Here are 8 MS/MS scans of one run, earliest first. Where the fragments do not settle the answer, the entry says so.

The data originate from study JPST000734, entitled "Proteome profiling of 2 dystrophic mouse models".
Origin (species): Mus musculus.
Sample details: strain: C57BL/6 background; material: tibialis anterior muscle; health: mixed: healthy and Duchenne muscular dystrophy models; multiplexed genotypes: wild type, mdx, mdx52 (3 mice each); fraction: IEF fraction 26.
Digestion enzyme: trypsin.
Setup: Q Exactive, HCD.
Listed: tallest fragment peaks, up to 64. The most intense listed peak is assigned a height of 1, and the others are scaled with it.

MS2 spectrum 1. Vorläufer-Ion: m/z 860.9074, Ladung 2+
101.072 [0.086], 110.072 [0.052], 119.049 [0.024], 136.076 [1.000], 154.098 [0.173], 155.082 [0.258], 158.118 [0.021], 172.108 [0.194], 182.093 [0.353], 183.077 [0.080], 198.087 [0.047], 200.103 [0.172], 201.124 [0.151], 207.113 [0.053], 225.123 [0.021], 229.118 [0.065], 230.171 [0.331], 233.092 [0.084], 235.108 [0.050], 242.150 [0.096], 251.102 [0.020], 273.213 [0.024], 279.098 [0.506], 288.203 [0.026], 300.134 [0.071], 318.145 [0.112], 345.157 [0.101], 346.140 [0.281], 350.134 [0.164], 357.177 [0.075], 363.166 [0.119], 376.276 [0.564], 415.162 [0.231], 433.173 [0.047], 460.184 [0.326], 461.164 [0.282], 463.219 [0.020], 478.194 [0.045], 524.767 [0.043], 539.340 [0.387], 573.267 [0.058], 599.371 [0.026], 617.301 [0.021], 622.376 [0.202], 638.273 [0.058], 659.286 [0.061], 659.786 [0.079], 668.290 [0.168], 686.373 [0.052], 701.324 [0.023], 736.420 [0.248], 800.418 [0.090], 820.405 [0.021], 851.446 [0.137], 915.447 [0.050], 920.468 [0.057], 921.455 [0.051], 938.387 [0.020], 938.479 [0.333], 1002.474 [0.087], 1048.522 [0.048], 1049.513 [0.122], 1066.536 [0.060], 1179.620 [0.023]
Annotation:
136.076,immonium Y
376.276,y1
279.098,int YD
539.340,y2
182.093,b2-18
938.479,y6-64
230.171,intact tag
460.184,b4-18
461.164,b4-17
346.140,b3-17
736.420,y4-64
622.376,y3-64
172.108,a2
200.103,b2
350.134,int AYD
201.124,int DL-28
851.446,y5-64
363.166,b3
345.157,b3-18
242.150,int LQ
800.418,y4
1002.474,y6
101.072,a1
183.077,b2-17
357.177,int DLQ
229.118,int DL
1066.536,y7-64
573.267,b5-18
207.113,int AY-28
686.373,y3
235.108,int AY
915.447,y5
478.194,b4
701.324,b6-18
1179.620,y8-64
463.219,int AYDL
251.102,int YD-28
Proposed sequence: QAYDLQSDNM(+15.99)YK(+229.16) - secure, 99%
Modified residues: oxidation on M10 and a TMT 6/10/11-plex tag on K12; Bond coverage: 9 of 11; Protein's organism: Mus musculus

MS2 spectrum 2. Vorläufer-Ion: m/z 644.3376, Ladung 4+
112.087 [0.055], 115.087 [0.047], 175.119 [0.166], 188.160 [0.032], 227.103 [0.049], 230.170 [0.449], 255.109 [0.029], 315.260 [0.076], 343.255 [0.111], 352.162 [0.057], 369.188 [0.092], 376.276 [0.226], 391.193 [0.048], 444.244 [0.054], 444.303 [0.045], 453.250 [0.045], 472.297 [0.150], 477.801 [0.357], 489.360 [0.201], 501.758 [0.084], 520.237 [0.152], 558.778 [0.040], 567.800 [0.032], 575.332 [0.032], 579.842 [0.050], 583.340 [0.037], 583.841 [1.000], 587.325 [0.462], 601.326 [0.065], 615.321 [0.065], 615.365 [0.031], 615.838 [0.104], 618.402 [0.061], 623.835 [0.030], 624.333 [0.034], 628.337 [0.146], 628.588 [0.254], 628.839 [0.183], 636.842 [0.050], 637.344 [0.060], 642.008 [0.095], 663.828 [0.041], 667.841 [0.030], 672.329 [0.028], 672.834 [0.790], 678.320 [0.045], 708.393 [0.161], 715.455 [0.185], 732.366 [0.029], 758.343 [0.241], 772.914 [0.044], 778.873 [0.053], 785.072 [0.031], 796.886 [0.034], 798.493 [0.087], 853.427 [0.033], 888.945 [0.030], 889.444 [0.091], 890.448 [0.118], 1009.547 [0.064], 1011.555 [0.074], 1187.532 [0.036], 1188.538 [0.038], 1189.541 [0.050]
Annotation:
583.841,y8-64^2
672.834,b10^2
587.325,b3
230.170,intact tag
628.588,prec-64^4 M+1
376.276,y1
489.360,y2
715.455,y4
628.839,prec-64^4 M+2
472.297,b2
628.337,prec-64^4
343.255,b1
615.838,y8^2
369.188,int PDR
798.493,y5-64
501.758,b7^2
315.260,a1
615.321,b9^2
618.402,y3
112.087,immonium R-17
444.244,b6^2
778.873,b12^2
444.303,a2
663.828,b10-18^2
558.778,b8^2
Proposed sequence: (+229.16)-LEDSGRN(+0.98)NLDPDRM(+15.99)PEIK(+229.16) - probable, 90%; else (+229.16)-LEDSGRNN(+0.98)LDPDRM(+15.99)PEIK(+229.16) - outside chance, 5%
Same sequence; the site is what is uncertain.
Modified residues: a TMT 6/10/11-plex tag on the N-terminus, deamidation on N7, oxidation on M14 and a TMT 6/10/11-plex tag on K18; Bond coverage: 13 of 17; Protein's organism: Mus musculus

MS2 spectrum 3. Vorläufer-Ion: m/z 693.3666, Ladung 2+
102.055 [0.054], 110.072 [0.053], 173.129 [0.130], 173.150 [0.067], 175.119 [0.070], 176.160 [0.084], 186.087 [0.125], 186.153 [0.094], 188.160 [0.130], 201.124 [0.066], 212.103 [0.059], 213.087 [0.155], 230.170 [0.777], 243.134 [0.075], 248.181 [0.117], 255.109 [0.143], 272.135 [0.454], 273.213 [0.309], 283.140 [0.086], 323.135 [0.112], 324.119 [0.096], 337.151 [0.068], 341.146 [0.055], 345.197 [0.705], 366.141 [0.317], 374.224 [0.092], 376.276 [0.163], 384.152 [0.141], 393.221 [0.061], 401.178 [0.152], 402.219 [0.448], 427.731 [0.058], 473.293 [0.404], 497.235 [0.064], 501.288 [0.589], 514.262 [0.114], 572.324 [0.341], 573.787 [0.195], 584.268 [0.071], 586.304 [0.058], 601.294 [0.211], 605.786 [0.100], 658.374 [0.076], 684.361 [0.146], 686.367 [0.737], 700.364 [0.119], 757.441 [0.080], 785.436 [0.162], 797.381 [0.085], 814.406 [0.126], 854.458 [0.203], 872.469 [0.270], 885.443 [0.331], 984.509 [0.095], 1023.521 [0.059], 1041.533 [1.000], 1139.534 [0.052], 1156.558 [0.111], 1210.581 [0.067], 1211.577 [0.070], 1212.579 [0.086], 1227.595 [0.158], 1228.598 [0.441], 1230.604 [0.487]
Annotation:
1041.533,y10
230.170,intact tag
686.367,b5
345.197,b1
501.288,b3
272.135,y2
402.219,b2
473.293,a3
572.324,b4
885.443,y8
872.469,b7
601.294,y5
854.458,b7-18
785.436,b6
401.178,y3
684.361,prec-18^2
255.109,y2-17
384.152,y3-17
173.129,int SI-28
814.406,y7
186.087,int AN
700.364,y6
514.262,y4
984.509,y9
374.224,a2
797.381,y7-17
757.441,a6
658.374,a5
243.134,int IE
584.268,y5-17
175.119,y1
201.124,int SI
497.235,y4-17
1023.521,y10-18
102.055,immonium E
Proposed sequence: (+229.16)-DGVANVSIED(-18.01)R - probable, 90%
Modified residues: a TMT 6/10/11-plex tag on the N-terminus and dehydration on D10; Bond coverage: 10 of 10; Protein's organism: Mus musculus

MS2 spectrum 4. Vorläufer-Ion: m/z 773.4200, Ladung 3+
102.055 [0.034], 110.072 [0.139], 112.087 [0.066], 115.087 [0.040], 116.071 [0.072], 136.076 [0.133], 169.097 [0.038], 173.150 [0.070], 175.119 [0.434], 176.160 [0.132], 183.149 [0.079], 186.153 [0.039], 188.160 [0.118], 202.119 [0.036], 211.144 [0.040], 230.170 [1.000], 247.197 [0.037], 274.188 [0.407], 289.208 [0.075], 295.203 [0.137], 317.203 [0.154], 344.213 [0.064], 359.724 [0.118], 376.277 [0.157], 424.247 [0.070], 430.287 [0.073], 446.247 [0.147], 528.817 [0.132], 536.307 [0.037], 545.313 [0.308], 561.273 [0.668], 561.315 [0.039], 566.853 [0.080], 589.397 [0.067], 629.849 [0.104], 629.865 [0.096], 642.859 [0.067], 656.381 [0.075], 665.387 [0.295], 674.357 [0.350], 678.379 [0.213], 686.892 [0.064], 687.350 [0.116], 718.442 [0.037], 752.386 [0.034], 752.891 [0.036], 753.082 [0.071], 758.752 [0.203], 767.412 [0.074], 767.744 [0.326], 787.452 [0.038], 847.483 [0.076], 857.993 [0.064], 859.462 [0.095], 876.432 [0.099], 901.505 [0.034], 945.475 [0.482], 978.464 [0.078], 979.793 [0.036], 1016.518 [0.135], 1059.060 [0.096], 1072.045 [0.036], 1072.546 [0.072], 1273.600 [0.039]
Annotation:
230.170,intact tag
561.273,b3
945.475,b7
175.119,y1
674.357,b4
317.203,b1
446.247,b2
295.203,y3^2
1016.518,b8
359.724,y4^2
847.483,y5
289.208,a1
424.247,y5^2
589.397,y3
112.087,immonium R-17
718.442,y4
102.055,immonium E
Proposed sequence: (+229.16)-SEDIVGDAPLSREEGK(+229.16)R picked at isotope +2 - probable, 90%
Modified residues: a TMT 6/10/11-plex tag on the N-terminus and a TMT 6/10/11-plex tag on K16; Bond coverage: 10 of 16; Protein's organism: Mus musculus

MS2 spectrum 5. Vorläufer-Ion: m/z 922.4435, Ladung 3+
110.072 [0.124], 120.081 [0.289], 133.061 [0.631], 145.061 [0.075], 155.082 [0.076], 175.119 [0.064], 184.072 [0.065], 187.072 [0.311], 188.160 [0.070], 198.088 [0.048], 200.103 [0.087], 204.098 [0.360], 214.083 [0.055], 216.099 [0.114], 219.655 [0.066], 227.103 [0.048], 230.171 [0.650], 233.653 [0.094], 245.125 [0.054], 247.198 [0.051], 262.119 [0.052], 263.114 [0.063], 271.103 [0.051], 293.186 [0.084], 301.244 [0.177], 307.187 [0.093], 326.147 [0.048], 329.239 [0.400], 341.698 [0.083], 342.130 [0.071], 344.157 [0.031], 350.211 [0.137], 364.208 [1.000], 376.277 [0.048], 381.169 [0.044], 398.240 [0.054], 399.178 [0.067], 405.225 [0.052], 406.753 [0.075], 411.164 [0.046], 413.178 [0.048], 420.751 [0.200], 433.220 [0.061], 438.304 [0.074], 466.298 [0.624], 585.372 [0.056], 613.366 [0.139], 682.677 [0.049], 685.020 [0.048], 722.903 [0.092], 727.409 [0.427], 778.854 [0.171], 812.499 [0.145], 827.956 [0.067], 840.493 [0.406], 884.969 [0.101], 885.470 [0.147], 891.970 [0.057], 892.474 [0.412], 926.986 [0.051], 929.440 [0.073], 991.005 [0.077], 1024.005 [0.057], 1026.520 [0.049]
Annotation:
364.208,b4^2
230.171,intact tag
133.061,y1
466.298,b2
727.409,b4
840.493,b5
329.239,b1
204.098,y2
187.072,y2-17
120.081,immonium F
420.751,b5^2
301.244,a1
885.470,b11^2 M+1
812.499,a5
613.366,b3
110.072,immonium H
216.099,int SGA
884.969,b11^2
233.653,b2^2
307.187,b3^2
200.103,int GAA
145.061,int SG
438.304,a2
929.440,int PEDDK(+229.16)D
342.130,int PED
399.178,int HFN
585.372,a3
262.119,int FN
198.088,int SGA-18
227.103,int PE
Proposed sequence: (+229.16)-VHFNLPEDDK(+229.16)DM(+15.99)EASSGSGAAN - probable, 90%
Modified residues: a TMT 6/10/11-plex tag on the N-terminus, a TMT 6/10/11-plex tag on K10 and oxidation on M12; Bond coverage: 8 of 21; Protein's organism: Mus musculus; Peptide ends: one end was not made by the enzyme

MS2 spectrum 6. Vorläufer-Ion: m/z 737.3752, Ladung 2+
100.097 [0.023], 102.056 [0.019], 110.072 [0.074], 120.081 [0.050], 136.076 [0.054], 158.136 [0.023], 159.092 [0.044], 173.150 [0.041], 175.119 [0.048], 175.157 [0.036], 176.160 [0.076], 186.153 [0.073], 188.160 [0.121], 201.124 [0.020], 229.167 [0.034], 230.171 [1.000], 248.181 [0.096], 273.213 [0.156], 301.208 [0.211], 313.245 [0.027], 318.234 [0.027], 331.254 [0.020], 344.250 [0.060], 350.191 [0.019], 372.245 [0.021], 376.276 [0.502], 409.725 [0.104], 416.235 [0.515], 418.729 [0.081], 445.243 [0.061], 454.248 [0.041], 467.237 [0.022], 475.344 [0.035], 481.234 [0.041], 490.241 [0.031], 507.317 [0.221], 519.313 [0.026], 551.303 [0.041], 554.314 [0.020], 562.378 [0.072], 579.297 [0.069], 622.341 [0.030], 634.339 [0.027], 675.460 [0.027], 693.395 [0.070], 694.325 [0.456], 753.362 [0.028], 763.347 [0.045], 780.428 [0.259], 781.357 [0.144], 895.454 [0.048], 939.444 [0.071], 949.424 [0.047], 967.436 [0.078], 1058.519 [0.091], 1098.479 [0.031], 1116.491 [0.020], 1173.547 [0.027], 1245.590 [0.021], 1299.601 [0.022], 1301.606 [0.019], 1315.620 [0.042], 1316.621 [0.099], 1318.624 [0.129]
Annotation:
230.171,intact tag
416.235,b2
376.276,y1
694.325,b4
780.428,y4
507.317,y2
301.208,b1
273.213,a1
781.357,b5
1058.519,y6
967.436,b6
939.444,a6
693.395,y3
579.297,b3
136.076,immonium Y
895.454,y5
949.424,b6-18
763.347,b5-18
159.092,immonium W
551.303,a3
1098.479,b7
753.362,a5
1173.547,y7
Proposed sequence: (+229.16)-ADYN(+0.98)SWMK(+229.16) - secure, 99%
Modified residues: a TMT 6/10/11-plex tag on the N-terminus, deamidation on N4 and a TMT 6/10/11-plex tag on K8; Bond coverage: 7 of 7; Protein's organism: Mus musculus

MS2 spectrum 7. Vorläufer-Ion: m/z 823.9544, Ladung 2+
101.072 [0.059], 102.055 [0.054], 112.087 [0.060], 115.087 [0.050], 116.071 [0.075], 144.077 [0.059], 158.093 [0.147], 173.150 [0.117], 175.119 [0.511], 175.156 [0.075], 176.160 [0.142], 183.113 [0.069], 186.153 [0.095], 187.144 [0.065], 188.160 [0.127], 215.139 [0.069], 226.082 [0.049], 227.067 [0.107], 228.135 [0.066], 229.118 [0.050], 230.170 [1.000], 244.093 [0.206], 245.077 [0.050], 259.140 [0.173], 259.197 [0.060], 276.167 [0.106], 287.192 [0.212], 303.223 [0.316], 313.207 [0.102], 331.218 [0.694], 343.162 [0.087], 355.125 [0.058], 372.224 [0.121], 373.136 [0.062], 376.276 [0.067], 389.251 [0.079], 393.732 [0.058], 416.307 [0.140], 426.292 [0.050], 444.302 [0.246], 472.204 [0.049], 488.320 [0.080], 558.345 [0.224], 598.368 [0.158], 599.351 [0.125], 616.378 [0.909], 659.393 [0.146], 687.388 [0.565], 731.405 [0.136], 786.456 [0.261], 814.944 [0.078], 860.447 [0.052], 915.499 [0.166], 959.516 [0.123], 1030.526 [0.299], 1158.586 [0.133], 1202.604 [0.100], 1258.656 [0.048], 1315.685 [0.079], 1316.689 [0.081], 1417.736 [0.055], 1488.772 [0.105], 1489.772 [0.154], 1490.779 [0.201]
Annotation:
230.170,intact tag
331.218,b1
175.119,y1
303.223,a1
444.302,y3
558.345,y4
158.093,y1-17
313.207,y2-18
1202.604,b7
1316.689,b8 M+1
1315.685,b8
814.944,prec-17^2
112.087,immonium R-17
426.292,y3-18
Proposed sequence: (+229.16)-TDWHRYNLRR picked at isotope +1 - uncertain, 60%; else (+229.16)-TWTAADLAAQITR - outside chance, 15%
The evidence is split between these peptides.

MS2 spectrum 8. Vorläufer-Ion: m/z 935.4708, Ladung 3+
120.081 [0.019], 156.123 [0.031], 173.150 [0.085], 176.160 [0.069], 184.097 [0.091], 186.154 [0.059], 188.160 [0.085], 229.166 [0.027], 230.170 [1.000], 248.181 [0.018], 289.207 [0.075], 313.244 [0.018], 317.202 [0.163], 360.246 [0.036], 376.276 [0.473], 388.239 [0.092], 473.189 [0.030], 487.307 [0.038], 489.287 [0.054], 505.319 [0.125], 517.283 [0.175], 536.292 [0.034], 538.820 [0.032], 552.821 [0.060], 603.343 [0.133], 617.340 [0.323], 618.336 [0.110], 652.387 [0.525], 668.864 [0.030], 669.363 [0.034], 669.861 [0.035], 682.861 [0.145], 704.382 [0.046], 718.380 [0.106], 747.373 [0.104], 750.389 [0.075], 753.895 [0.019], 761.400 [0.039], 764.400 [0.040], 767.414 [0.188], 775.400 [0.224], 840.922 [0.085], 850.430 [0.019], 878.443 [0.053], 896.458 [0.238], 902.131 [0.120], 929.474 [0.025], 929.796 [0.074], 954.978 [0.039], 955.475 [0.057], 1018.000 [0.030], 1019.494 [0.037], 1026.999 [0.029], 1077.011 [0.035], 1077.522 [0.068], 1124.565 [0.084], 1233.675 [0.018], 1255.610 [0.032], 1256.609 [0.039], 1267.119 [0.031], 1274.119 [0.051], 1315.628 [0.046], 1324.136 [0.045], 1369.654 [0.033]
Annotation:
230.170,intact tag
652.387,y3
376.276,y1
617.340,b7^2
896.458,y5
775.400,b10^2
767.414,y4
517.283,b3
317.202,b1
682.861,b8^2
505.319,y2
618.336,b4
718.380,b9^2
747.373,b5
388.239,b2
840.922,b11^2
1124.565,y6
289.207,a1
750.389,y4-17
929.796,prec-17^3
1077.522,b14^2 M+1
552.821,b6^2
955.475,b12^2 M+1
489.287,a3
878.443,y5-18
1256.609,y7 M+1
954.978,b12^2
487.307,y2-18
1019.494,b13^2
360.246,a2
1077.011,b14^2
1369.654,y8
1255.610,y7
473.189,int K(+100.02)ED
929.474,prec-18^3
120.081,immonium F
1233.675,b7
Proposed sequence: (+229.16)-SAETEK(+229.16)EMANMK(+100.02)EDFEK(+229.16) - probable, 90%
Modified residues: a TMT 6/10/11-plex tag on the N-terminus, a TMT 6/10/11-plex tag on K6, succinylation on K12 and a TMT 6/10/11-plex tag on K17; Bond coverage: 16 of 16; Protein's organism: Mus musculus